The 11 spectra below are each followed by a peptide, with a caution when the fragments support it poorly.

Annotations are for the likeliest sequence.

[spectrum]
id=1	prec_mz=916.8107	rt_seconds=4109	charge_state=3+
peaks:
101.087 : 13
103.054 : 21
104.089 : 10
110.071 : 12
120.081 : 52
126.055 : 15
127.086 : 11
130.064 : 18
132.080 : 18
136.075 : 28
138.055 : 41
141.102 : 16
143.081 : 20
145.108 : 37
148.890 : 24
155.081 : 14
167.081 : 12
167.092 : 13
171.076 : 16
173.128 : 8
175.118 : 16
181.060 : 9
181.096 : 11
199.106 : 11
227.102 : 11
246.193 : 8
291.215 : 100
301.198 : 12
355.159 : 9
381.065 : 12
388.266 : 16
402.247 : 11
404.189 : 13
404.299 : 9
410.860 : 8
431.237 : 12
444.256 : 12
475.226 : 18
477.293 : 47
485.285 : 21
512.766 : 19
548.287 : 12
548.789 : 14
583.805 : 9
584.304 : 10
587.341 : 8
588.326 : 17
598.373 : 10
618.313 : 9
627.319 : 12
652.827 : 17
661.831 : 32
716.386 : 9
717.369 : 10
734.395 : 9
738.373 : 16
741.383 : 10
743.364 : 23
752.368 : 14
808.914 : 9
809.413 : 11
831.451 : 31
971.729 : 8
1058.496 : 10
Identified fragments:
291.215: y1
477.293: y2
145.108: whole tag
661.831: b10-H2O^2
831.451: y5
136.075: immonium Y
743.364: b11-H2O^2
512.766: b6^2
475.226: b3
588.326: y3-NH3
752.368: b11^2
548.789: b7^2 M+1
548.287: b7^2
627.319: b9^2
431.237: b5^2
809.413: b12^2 M+1
584.304: b8^2 M+1
717.369: y4-NH3
583.805: b8^2
808.914: b12^2
618.313: b9-H2O^2
355.159: internal PEQ
716.386: y4-H2O
734.395: y4
587.341: y3-H2O
Interpretation: (+144.10)-QSN(+0.98)NK(+144.10)YAASSYLSLTPEQWK(+144.10) 75%; (+144.10)-Q(+0.98)SNNK(+144.10)YAASSYLSLTPEQWK(+144.10) 20%

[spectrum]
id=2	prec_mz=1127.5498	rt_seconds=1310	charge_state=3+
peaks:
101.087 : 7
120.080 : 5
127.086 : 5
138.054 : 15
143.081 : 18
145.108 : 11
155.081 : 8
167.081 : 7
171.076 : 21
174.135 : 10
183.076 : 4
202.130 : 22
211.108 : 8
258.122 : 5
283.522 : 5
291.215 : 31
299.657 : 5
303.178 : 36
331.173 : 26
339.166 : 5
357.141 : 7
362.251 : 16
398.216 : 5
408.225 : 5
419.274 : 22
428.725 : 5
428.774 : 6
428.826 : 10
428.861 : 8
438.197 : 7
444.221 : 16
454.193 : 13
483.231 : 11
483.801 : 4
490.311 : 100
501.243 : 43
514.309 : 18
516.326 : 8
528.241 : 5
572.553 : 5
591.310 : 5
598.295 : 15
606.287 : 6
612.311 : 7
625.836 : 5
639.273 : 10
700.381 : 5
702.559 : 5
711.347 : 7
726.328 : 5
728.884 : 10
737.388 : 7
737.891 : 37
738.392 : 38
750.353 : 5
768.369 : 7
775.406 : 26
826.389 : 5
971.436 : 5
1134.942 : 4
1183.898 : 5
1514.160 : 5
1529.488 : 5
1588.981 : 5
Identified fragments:
490.311: y4
501.243: b4
738.392: y13^2 M+1
737.891: y13^2
291.215: y1
775.406: y7
331.173: b2
202.130: b1
419.274: y3
171.076: internal P(+15.99)G
143.081: internal P(+15.99)G-CO
514.309: internal P(+15.99)GAK(+144.10)
444.221: b3
362.251: y2
598.295: b5
454.193: internal PP(+15.99)GAD
483.231: b4-H2O
145.108: whole tag
174.135: a1
728.884: y13-H2O^2
155.081: internal GP
211.108: internal PP(+15.99)
438.197: internal P(+15.99)GPP(+15.99)G
711.347: b6
768.369: b7
357.141: internal P(+15.99)GAD
339.166: internal P(+15.99)GPA
127.086: internal GP-CO
750.353: b7-H2O
120.080: immonium F
Interpretation: (+144.10)-GEP(+15.99)GPP(+15.99)GPAGFAGPP(+15.99)GADGQP(+15.99)GAK(+144.10)GEP(+15.99)GDAGAK(+144.10) 35%

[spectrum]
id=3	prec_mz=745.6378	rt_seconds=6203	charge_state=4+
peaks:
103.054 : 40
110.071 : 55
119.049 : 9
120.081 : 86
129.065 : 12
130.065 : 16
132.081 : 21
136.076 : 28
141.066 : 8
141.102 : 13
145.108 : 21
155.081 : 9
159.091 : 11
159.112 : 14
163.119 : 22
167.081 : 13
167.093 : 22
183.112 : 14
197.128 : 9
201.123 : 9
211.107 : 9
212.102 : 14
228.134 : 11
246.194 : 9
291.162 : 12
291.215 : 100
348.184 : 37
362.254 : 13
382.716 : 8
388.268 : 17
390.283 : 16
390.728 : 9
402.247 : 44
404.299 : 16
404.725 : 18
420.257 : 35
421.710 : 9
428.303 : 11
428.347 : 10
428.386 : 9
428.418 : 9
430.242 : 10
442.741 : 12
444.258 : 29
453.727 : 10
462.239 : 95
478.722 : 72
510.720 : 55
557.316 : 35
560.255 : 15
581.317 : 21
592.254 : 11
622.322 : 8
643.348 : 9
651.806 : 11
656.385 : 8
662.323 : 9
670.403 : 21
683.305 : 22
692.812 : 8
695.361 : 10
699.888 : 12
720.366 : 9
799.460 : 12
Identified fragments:
291.215: y1
110.071: immonium H
510.720: b7^2
402.247: y2-H2O
557.316: y3
420.257: y2
136.076: immonium Y
683.305: b10-H2O^2
145.108: whole tag
670.403: y4
592.254: b8^2
Interpretation: (+144.10)-RM(+15.99)PC(+57.02)AEDYLSVVLNQLC(+57.02)VLHEK(+144.10) picked at isotope +1 35%; (+144.10)-RM(+15.99)PC(+57.02)AEDYLSVVLN(+0.98)QLC(+57.02)VLHEK(+144.10) 5%

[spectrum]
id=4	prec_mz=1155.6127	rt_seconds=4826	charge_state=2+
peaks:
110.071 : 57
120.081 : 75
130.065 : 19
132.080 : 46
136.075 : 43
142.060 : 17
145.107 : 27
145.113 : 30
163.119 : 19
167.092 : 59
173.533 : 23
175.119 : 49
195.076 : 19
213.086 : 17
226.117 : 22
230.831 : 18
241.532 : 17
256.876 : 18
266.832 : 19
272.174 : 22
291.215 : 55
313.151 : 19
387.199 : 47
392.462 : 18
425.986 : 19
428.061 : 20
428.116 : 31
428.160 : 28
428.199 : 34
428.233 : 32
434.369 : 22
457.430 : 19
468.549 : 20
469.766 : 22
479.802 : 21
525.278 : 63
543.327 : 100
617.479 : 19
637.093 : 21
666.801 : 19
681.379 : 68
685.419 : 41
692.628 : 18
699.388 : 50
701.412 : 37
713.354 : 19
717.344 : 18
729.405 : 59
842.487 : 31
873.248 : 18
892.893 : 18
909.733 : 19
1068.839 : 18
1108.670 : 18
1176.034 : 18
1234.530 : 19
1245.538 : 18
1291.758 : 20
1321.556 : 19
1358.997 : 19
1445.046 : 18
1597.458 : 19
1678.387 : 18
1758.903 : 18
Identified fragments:
543.327: b3
681.379: y6-H2O
525.278: internal PDVGR
729.405: b4
699.388: y6
175.119: y1
387.199: y3
701.412: a4
842.487: b5
Interpretation: (+144.10)-LVE(+57.02)WIIVQC(+57.02)GPDVGRPDR 40%

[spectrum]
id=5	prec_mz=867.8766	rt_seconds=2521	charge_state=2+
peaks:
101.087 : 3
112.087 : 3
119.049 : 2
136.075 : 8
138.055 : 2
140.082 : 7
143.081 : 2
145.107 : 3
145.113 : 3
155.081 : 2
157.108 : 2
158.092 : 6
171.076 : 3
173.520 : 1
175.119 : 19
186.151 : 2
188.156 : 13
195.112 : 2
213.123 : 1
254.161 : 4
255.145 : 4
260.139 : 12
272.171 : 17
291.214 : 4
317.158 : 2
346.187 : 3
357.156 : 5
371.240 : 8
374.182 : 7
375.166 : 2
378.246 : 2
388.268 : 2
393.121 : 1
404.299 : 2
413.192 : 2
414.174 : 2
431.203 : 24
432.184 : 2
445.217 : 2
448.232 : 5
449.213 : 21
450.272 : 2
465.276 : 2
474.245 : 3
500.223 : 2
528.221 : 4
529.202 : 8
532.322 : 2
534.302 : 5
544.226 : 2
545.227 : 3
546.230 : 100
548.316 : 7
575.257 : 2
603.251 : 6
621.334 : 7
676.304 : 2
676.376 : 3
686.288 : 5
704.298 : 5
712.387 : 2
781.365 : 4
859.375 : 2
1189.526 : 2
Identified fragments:
546.230: b4
431.203: b3
175.119: y1
272.171: y2
260.139: b1
529.202: b4-NH3
371.240: y3
136.075: immonium Y
374.182: b2
621.334: y5
158.092: y1-NH3
603.251: b5
357.156: b2-NH3
704.298: b6
686.288: b6-H2O
534.302: y4
254.161: y2-H2O
781.365: y6
255.145: y2-NH3
528.221: b4-H2O
112.087: immonium R-NH3
346.187: a2
859.375: p-NH3^2
414.174: b3-NH3
413.192: b3-H2O
575.257: a5
157.108: y1-H2O
676.304: a6
1189.526: y10
Interpretation: (+144.10)-DNGN(+0.98)GTYSC(+57.02)SYVPR 90%; (+144.10)-DN(+0.98)GNGTYSC(+57.02)SYVPR 10%

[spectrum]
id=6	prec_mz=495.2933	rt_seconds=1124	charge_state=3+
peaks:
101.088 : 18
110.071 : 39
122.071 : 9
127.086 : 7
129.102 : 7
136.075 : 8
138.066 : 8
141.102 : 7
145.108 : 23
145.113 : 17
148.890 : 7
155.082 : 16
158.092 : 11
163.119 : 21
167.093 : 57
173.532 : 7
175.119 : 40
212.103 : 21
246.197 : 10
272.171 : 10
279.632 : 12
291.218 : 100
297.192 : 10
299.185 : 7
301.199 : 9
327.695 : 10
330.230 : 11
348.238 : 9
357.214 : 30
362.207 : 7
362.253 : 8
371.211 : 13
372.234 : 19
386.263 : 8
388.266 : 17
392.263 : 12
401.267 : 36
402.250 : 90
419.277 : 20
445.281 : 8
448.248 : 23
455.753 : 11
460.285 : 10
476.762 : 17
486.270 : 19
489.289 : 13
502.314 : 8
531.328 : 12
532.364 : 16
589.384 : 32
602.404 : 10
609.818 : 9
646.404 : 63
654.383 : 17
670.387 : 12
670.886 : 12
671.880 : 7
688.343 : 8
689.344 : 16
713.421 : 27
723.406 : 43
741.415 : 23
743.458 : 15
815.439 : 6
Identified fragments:
291.218: y1
402.250: y2-NH3
646.404: y5
723.406: b7-H2O
401.267: y2-H2O
589.384: y4
713.421: a7
448.248: b9^2
741.415: b7
212.103: internal GPG
419.277: y2
372.234: y6^2
654.383: b6
476.762: b10^2
155.082: internal GP
532.364: y3
743.458: y6
489.289: p-H2O^3
371.211: b7^2
327.695: b6^2
386.263: b2
362.207: b7-H2O^2
127.086: internal GP-CO
299.185: b5^2
Interpretation: (+144.10)-AR(+14.02)GPGGSPGGLQK(+144.10) 85%

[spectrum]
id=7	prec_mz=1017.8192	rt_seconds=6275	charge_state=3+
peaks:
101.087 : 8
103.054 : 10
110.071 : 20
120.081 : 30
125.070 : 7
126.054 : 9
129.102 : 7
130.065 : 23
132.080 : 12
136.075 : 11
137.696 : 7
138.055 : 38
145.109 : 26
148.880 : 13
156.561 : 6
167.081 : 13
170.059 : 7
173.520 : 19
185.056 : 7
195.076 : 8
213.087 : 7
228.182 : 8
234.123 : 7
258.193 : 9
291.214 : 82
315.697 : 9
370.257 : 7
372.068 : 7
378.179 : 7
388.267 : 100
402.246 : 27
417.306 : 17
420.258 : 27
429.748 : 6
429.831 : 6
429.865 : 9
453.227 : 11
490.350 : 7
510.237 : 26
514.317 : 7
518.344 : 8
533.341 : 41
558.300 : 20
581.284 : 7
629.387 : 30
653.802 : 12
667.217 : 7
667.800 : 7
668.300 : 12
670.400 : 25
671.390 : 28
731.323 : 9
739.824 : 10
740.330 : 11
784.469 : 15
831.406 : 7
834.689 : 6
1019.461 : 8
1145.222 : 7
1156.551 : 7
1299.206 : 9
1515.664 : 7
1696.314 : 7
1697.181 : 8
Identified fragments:
291.214: y1
533.341: y3
629.387: b3
420.258: y2
402.246: y2-H2O
510.237: b6^2
145.109: whole tag
670.400: y4
110.071: immonium H
417.306: b1
668.300: b8^2 M+1
740.330: b10^2 M+1
739.824: b10^2
1019.461: b6
667.800: b8^2
Interpretation: (+144.10)-K(+144.10)PDC(+57.02)DDWESGLNAMEC(+57.02)ALHLEK(+144.10) picked at isotope +1 90%

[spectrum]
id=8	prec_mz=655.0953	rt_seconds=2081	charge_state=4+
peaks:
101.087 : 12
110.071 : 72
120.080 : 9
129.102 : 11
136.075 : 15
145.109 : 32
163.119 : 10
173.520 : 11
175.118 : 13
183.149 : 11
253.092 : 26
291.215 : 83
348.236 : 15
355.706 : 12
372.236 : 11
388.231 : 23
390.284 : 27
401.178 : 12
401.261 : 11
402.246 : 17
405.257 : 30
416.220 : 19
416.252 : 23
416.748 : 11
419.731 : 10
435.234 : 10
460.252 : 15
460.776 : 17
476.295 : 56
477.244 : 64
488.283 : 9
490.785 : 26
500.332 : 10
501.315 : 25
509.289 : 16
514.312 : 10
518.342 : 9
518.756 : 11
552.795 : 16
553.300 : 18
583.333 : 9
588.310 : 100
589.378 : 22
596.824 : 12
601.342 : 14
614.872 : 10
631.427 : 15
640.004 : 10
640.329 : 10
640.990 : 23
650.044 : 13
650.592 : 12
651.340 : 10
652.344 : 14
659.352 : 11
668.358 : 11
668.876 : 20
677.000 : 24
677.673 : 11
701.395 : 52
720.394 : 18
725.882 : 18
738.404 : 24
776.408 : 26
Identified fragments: -
Interpretation: none found

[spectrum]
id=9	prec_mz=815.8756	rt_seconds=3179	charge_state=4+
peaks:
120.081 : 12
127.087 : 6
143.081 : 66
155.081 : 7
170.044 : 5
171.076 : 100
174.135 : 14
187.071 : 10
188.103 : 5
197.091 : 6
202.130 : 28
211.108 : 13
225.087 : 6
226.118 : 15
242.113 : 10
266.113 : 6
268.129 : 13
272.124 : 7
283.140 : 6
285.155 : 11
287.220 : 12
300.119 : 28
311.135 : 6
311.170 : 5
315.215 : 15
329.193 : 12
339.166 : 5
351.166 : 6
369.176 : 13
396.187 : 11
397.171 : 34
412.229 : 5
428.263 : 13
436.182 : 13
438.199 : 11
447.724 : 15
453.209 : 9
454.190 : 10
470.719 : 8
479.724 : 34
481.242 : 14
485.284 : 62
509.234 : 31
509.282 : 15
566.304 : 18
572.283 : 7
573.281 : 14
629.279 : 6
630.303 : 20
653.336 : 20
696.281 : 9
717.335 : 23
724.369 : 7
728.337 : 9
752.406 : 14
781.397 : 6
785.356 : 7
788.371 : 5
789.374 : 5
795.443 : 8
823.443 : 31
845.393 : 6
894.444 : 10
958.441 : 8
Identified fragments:
485.284: b4
397.171: internal PP(+15.99)GE
479.724: y10^2
509.234: internal P(+15.99)GPP(+15.99)GA
823.443: b8
202.130: b1
300.119: internal P(+15.99)GE
717.335: y7
630.303: y6
653.336: y7-CH4SO
566.304: y6-CH4SO
509.282: y5-CH4SO
315.215: b2
447.724: y10-CH4SO^2
174.135: a1
573.281: y5
752.406: b7
268.129: internal P(+15.99)GP
428.263: b3
120.081: immonium F
287.220: a2
329.193: y3
396.187: internal P(+15.99)GPQ
438.199: internal P(+15.99)GPP(+15.99)G
894.444: y10-CH4SO
242.113: internal P(+15.99)GA
453.209: internal P(+15.99)GPQG
470.719: y10-H2O^2
795.443: a8
958.441: y10
724.369: y8-CH4SO
283.140: internal GPQ
781.397: y9-CH4SO
629.279: y13^2
845.393: y9
789.374: y8 M+1
788.371: y8
412.229: y4-CH4SO
339.166: internal PP(+15.99)GA
Interpretation: (+144.10)-GLP(+15.99)GPP(+15.99)GAP(+15.99)GPQGFQGPP(+15.99)GEP(+15.99)GEP(+15.99)GASGPM(+15.99)GPR 30%

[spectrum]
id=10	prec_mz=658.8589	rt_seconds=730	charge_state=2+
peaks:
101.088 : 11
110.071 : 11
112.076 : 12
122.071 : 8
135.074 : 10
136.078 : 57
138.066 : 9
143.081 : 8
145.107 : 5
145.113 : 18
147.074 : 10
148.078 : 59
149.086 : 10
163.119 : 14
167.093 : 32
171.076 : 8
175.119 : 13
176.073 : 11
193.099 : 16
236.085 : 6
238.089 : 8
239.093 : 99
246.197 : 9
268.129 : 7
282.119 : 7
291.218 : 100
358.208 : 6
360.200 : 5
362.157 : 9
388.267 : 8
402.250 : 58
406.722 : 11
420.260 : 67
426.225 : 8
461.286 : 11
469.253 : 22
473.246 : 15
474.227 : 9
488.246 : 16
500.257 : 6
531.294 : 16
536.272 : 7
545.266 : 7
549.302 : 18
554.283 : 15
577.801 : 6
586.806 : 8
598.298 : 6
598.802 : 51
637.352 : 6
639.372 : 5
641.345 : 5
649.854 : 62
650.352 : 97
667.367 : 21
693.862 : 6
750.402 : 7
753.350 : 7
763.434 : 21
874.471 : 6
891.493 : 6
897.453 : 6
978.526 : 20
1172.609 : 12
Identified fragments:
291.218: y1
650.352: y4
420.260: y2
649.854: p-H2O^2
402.250: y2-H2O
667.367: b4
763.434: y5
978.526: y7
549.302: y3
531.294: y3-H2O
554.283: b3
110.071: immonium H
426.225: b2
536.272: b3-H2O
750.402: b5-H2O
874.471: y6-NH3
891.493: y6
897.453: b6
639.372: a4
Interpretation: (+144.10)-H(+57.02)SQLTEEK(+144.10) 90%

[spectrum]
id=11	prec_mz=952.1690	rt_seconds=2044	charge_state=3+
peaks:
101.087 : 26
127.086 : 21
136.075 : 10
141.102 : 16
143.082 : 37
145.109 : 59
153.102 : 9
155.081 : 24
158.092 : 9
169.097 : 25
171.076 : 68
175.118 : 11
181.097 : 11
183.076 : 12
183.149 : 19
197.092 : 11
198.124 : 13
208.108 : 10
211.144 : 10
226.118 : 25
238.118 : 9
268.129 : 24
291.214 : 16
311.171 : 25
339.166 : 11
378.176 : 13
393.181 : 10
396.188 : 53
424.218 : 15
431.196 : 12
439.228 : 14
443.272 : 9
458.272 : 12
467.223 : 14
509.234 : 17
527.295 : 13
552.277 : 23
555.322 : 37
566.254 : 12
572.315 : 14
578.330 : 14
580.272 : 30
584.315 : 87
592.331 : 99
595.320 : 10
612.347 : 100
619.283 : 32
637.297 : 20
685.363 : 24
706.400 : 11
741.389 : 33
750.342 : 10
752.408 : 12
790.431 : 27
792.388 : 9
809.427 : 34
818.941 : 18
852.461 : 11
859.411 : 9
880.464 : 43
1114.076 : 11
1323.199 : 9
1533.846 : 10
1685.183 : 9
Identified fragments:
612.347: y6
592.331: y10^2
584.315: b5
145.109: whole tag
396.188: internal P(+15.99)GPAG
880.464: b9
555.322: y5
809.427: b8
741.389: y7
790.431: y14^2
226.118: internal GPA
685.363: y12^2
268.129: internal P(+15.99)GP
818.941: y15^2
509.234: internal P(+15.99)P(+15.99)GPAG
467.223: internal P(+15.99)GPAGA
572.315: internal EP(+15.99)GK(+144.10)
527.295: b4
752.408: b7
458.272: y4
175.118: y1
339.166: internal P(+15.99)GPA
595.320: y6-NH3
443.272: internal P(+15.99)GK(+144.10)
158.092: y1-NH3
Interpretation: (+144.10)-VGP(+15.99)P(+15.99)GPAGAP(+15.99)GPAGPLGEP(+15.99)GK(+144.10)EGPP(+15.99)GLR 65%

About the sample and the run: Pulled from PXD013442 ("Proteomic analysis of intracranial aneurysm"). Sample organism: Homo sapiens. Recorded for this sample: material: brain vessel tissue; groups in itraq mix: control and three intracranial aneurysm subgroups (pooled). Cleaved with trypsin. For these measurements the instrument was LTQ Orbitrap and fragmentation was done by HCD.